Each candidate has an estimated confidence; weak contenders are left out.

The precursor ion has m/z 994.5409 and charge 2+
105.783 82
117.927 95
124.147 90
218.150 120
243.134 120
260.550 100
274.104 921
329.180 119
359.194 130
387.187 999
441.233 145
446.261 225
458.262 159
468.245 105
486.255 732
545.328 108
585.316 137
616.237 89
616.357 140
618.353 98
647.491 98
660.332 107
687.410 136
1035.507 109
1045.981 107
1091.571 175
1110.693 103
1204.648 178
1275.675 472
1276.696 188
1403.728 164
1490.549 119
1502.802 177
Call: SGELVVQALEQFAAVVEAK
Probability: 0.99
Other candidates: none close
Modified residues: none
Chemical formula: C89H146N22O29
Calculated monoisotopic mass: 1987.0626 Da
Explained intensity: 78%
Cleavages seen: 12 of 18
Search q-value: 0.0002
Source protein: Very long-chain specific acyl-CoA dehydrogenase, mitochondrial (ACADVL, A0ABI7XNW4)
Neutral mass: 1987.067 Da
What each peak is: 218.150 = y2 | 243.134 = int(EL) | 274.104 = b3 | 329.180 = y3-H2O | 359.194 = a4 | 387.187 = b4 | 446.261 = y4 | 458.262 = a5 | 468.245 = b5-H2O | 486.255 = b5 | 545.328 = y5 | 585.316 = b6 | 616.357 = y6 | 687.410 = y7 | 1091.571 = y10 | 1204.648 = y11 | 1275.675 = y12 | 1403.728 = y13 | 1502.802 = y14

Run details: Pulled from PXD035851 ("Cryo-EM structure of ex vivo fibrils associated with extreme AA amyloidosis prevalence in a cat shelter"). Taxon: Felis catus. The sample: strain: domestic short hair; material: kidney; health: AA amyloidosis with renal failure; setting: animal shelter. The digestion used trypsin. The instrument was Q Exactive, and the fragmentation method was HCD.